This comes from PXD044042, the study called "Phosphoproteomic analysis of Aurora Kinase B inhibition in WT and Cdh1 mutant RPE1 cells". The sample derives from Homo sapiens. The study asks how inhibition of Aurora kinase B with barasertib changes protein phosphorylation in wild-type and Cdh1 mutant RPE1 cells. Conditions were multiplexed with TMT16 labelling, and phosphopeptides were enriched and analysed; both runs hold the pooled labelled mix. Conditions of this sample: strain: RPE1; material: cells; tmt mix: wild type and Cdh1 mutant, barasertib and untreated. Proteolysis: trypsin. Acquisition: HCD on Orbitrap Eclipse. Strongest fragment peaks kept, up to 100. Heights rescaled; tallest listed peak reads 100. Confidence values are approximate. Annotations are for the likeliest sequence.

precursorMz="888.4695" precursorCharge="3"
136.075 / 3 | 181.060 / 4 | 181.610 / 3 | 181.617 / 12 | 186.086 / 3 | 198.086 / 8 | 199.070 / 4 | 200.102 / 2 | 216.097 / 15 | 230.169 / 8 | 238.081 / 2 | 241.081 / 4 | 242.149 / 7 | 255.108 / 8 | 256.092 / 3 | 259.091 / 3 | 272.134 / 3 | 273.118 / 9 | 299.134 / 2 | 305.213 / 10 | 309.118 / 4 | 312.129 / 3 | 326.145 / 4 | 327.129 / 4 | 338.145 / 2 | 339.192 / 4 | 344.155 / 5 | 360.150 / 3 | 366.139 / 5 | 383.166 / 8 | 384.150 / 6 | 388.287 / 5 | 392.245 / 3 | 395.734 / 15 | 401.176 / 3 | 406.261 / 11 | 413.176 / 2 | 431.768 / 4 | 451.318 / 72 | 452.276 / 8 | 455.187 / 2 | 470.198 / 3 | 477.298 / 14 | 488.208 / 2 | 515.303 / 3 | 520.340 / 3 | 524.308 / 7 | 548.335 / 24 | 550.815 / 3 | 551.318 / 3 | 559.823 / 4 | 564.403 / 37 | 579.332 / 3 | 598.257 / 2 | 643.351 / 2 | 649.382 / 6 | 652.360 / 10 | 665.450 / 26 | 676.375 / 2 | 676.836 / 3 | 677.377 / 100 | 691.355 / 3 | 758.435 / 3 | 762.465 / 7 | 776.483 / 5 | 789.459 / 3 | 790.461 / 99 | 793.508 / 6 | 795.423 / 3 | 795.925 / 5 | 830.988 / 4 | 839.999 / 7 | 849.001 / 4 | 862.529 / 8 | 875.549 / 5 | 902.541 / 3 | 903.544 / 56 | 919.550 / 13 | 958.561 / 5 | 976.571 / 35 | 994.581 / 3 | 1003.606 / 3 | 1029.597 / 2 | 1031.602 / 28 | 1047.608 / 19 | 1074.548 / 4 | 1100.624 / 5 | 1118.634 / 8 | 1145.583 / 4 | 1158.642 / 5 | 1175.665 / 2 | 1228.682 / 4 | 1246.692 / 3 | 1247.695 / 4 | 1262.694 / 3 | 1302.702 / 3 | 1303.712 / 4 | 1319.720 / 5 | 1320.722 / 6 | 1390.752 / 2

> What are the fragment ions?
y1 (451.318); y2 (564.403); y3 (665.450); y4 (793.508); y7 (1074.548); y8 (1145.583); b1 (406.261); b2 (477.298); b3 (548.335); b4 (677.377); b5 (790.461); b6 (903.544); b7 (1031.602); b8 (1118.634); b9 (1246.692); b10 (1303.712); b11 (1390.752); y4-NH3 (776.483); y5-H3PO4 (862.529); y5-H3PO4++ (431.768); y6-H3PO4 (919.550); y7-H3PO4 (976.571); y8-H3PO4 (1047.608); y8-H3PO4++ (524.308); y9-H3PO4 (1175.665); y10-H3PO4 (1262.694); y11-H3PO4 (1319.720); b8-H2O (1100.624); b9-H2O (1228.682); a3 (520.340); a4 (649.382); a5 (762.465); a6 (875.549); a7 (1003.606); internal-QG (186.086); internal-QS-H2O (198.086); internal-QA (200.102); internal-QS (216.097); internal-LQ (242.149); internal-SQG-H2O (255.108); internal-SQG (273.118); internal-QSQ-H2O (326.145); internal-QSQ (344.155); internal-SQGS (360.150); internal-QSQG (401.176); tag ion (305.213); b9 isotope (1247.695); y11-H3PO4 isotope (1320.722)

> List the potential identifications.
(+304.21)-TAAELLQSQGSQAGGS(+79.97)QTLK(+304.21) (very strong)

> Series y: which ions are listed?
y1, y2, y3, y4, y7 and y8.